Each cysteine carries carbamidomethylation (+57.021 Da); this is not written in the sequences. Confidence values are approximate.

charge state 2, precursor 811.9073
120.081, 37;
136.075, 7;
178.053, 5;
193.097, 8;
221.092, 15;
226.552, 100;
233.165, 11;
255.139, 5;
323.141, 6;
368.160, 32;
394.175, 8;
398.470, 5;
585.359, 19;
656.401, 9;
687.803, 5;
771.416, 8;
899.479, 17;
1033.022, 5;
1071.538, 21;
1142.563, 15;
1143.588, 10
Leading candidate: GYFIAGDGADAPELVK
Conf.: near certain, 99%
Other candidates: none
Mods: none
Formula: C74H111N17O24
Theoretical neutral mass: 1621.7988 Da
Explained intensity: 54%
Species: Fervidobacterium changbaicum
Peak labels: 120.081 (imm F); 136.075 (imm Y); 193.097 (a2); 221.092 (b2); 368.160 (b3); 585.359 (y5); 656.401 (y6); 771.416 (y7); 899.479 (y9); 1071.538 (y11); 1142.563 (y12)

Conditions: The sample is from Fervidobacterium changbaicum. Comparative shotgun proteomics of the thermophilic bacterium Fervidobacterium changbaicum CBS-1 grown anaerobically on chicken feather or glucose as sole carbon source. Cellular proteome and exoproteome were analysed to find enzymes involved in feather keratin degradation. Conditions of this sample: strain: CBS-1; genome: CP026721. The proteins underwent trypsin digestion. Mass spectrometer: Orbitrap Exploris 480.